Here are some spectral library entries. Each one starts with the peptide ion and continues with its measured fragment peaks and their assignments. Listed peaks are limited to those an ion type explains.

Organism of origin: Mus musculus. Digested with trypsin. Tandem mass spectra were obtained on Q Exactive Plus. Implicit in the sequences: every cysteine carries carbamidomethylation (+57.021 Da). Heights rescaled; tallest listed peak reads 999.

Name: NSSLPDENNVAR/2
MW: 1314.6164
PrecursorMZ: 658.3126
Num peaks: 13
174.0866 86 a(2)
175.1189 89 y(1)
202.0818 342 b(2)
261.1222 54 a(3)
271.1033 436 b(3)-H2O
289.1137 87 b(3)
384.1866 103 b(4)-H2O
457.7196 66 y(8)^2
702.3514 140 y(6)
817.3747 49 y(7)
914.4304 999 y(8)
1027.5122 67 y(9)
1114.5494 83 y(10)
ID confidence: secure

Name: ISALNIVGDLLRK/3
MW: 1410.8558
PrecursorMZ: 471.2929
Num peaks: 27
129.1015 56 y(1)-H2O
131.0812 91 internal SA-CO
147.1123 61 y(1)
157.1331 131 internal AL-CO
159.0761 151 internal SA
173.1281 279 a(2)
183.1134 123 b(2)-H2O
185.1278 100 internal AL
200.1390 226 y(3)-NH3^2
201.1222 159 b(2)
228.1336 421 internal LN
244.1656 169 a(3)
254.1498 107 b(3)-H2O
272.1591 130 b(3)
299.1706 266 internal ALN
341.2183 65 internal LNI
386.2014 269 internal SALN
416.2972 62 y(3)
481.2754 73 b(5)-H2O
482.2596 117 b(5)-NH3
499.2846 191 b(5)
529.3813 284 y(4)
644.4019 102 y(5)
701.4285 999 y(6)
800.4973 825 y(7)
913.5770 209 y(8)
1027.6256 225 y(9)
ID confidence: secure

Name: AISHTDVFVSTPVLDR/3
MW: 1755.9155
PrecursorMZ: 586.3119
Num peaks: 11
157.1338 150 a(2)
175.1188 739 y(1)
403.2310 183 y(3)
502.2986 207 y(4)
599.3517 999 y(5)
625.2960 226 b(6)
706.3520 247 b(7)-H2O
724.3644 473 b(7)
787.4265 317 y(7)
871.4268 421 b(8)
1039.5287 151 b(10)-H2O
ID confidence: secure

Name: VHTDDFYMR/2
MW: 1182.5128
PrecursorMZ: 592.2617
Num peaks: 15
110.0714 999 imm. H
120.0807 532 imm. F
136.0755 360 imm. Y
175.1188 487 y(1)
209.1395 274 a(2)
237.1341 972 b(2)
239.1124 106 internal HT
533.7247 277 y(8)-H2O^2
542.7266 109 y(8)^2
583.2606 113 parent-H2O^2
616.2896 344 y(4)
731.3137 270 y(5)
846.3392 268 y(6)
929.3843 140 y(7)-H2O
947.3898 924 y(7)
ID confidence: secure

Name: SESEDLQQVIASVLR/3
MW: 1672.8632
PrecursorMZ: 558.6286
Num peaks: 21
175.1189 198 y(1)
189.0865 258 a(2)
201.1231 60 internal DL-CO
217.0808 455 b(2)
228.1346 54 internal QV
229.1174 51 internal DL
271.1764 64 y(2)-NH3
304.1131 41 b(3)
332.1059 250 internal SED
387.2704 50 y(3)
445.1906 56 internal SEDL
474.3038 362 y(4)
530.1693 141 b(5)-H2O
545.3389 819 y(5)
548.1813 78 b(5)
643.2556 67 b(6)-H2O
658.4224 999 y(6)
661.2650 79 b(6)
757.4926 356 y(7)
885.5472 197 y(8)
899.3665 59 b(8)-H2O
ID confidence: secure